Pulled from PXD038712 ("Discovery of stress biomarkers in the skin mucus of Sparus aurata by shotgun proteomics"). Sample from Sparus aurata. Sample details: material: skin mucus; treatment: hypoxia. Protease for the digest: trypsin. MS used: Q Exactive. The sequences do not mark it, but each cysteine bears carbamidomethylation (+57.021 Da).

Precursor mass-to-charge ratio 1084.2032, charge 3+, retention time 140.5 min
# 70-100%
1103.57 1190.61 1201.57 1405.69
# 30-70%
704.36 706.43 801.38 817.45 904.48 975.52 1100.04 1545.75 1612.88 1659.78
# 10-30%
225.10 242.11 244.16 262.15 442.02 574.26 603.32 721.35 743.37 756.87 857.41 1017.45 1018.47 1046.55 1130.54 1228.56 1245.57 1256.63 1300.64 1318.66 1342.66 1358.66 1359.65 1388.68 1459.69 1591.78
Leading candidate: SHSYVNLTDLDLTAESVSQSGAASLTNNISR
Est. probability: 0.99
Formula: C135H220N40O53
Calculated mass: 3249.5749 Da
Bond coverage: 21 of 30
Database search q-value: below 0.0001
Protein match: Target of myb1 membrane trafficking protein (tom1, A0A671YMG2)
Protein positions: 311-341
Stretches of unproven order: S1-H2, S3-Y4, N6-L7, T8-D9, A14-E15, S16-V17, N27-I29, S30-R31
Ion assignments: y2 = 262.15 | y5 = 603.32 | y6 = 704.36 | y7 = 817.45 | y8 = 904.48 | y9 = 975.52 | y10 = 1046.55 | y11 = 1103.57 | y12 = 1190.61 | y13 = 1318.66 | y14 = 1405.69 | y16 = 1591.78 | y27^2+ = 1388.68 | b2 = 225.10 | b5 = 574.26 | b7 = 801.38 | b9 = 1017.45 | b10 = 1130.54 | b11 = 1245.57 | b12 = 1358.66 | b13 = 1459.69 | b15 = 1659.78 | y13-H2O = 1300.64 | b13-H2O^2+ = 721.35 | b14-H2O^2+ = 756.87 | b12 M+1 = 1359.65